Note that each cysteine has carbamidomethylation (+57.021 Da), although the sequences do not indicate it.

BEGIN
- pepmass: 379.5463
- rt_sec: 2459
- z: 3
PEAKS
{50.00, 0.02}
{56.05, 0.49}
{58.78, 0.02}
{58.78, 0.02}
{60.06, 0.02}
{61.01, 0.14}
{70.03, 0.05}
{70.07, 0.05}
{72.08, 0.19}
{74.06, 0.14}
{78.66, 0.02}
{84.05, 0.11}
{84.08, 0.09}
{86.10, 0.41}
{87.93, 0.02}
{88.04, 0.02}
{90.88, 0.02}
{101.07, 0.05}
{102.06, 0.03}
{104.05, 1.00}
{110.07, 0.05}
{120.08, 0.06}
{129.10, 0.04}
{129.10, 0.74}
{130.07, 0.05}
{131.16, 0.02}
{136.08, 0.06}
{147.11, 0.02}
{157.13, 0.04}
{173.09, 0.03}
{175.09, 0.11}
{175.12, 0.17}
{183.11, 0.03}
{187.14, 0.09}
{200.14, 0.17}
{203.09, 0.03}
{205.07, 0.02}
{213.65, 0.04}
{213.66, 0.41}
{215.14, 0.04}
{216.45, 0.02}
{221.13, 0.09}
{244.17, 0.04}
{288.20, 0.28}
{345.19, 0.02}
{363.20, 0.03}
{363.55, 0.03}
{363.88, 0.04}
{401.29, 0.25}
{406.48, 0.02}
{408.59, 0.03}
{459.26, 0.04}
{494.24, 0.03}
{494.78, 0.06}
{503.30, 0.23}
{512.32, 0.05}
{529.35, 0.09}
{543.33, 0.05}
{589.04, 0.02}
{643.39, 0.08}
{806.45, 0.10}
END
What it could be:
- MAKYNQLLR (99%)
Mass error: -0.1 ppm
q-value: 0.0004
Identified fragments:
104.05	M immonium
86.10	L/I immonium
288.20	y2
401.29	y3
503.30	y8++
200.14	internal-AK
175.12	y1
84.05	Q-NH3 immonium
175.09	a2
806.45	y6
529.35	y4
84.08	K-NH3 immonium
643.39	y5
494.78	y8-NH3++
136.08	Y immonium
101.07	Q immonium
512.32	y4-NH3
459.26	y7-NH3++
494.24	b4
363.20	internal-AKY
203.09	b2

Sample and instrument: The origin of the sample is Cryptococcus neoformans VNI. The enzyme used for digestion was trypsin. The mass spectrometer was Q Exactive HF.